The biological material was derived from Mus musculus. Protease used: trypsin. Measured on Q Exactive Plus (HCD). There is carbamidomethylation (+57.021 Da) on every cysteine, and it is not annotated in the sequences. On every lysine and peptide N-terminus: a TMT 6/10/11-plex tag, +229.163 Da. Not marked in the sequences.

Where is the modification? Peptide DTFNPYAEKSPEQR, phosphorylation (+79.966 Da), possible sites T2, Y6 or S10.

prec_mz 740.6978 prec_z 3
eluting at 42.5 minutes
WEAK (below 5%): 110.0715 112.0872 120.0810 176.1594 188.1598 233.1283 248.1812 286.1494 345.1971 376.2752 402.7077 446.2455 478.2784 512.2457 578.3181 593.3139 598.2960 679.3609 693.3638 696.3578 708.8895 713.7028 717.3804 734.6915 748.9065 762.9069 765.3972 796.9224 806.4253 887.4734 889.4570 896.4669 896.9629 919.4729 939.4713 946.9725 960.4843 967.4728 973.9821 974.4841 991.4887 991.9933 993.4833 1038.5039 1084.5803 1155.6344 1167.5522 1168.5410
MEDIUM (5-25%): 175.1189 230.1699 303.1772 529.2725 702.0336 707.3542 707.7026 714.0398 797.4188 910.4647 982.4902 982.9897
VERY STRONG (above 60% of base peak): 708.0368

The ions b9^2 at 762.9069, b6 at 967.4728 and b8 at 1167.5522 fit S10 and not Y6. When tested against b3 at 593.3139, b4 at 707.3542 and b9^2 at 762.9069, the placement at S10 holds and the placement at T2 does not. It is on S10, making the peptide DTFNPYAEKS[Phospho]PEQR.

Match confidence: confident, 99%
Ions assigned:
ion	m/z
prec-98^3	708.0368
y4	529.2725
b10-98^2	797.4188
y2	303.1772
b4	707.3542
intact tag	230.1699
y1	175.1189
b12-98^2	910.4647
y6-98^2	478.2784
b1	345.1971
b3	593.3139
b9^2	762.9069
y13-98^2	889.4570
b2	446.2455
b6	967.4728
b8	1167.5522
a4	679.3609
y5-98	598.2960
prec-18^3	734.6915
y2-17	286.1494
R-17 immonium	112.0872
y11-98^2	765.3972
y8-98	1155.6344
y4-17	512.2457
F immonium	120.0810
a6	939.4713
b7	1038.5039
y8-98^2	578.3181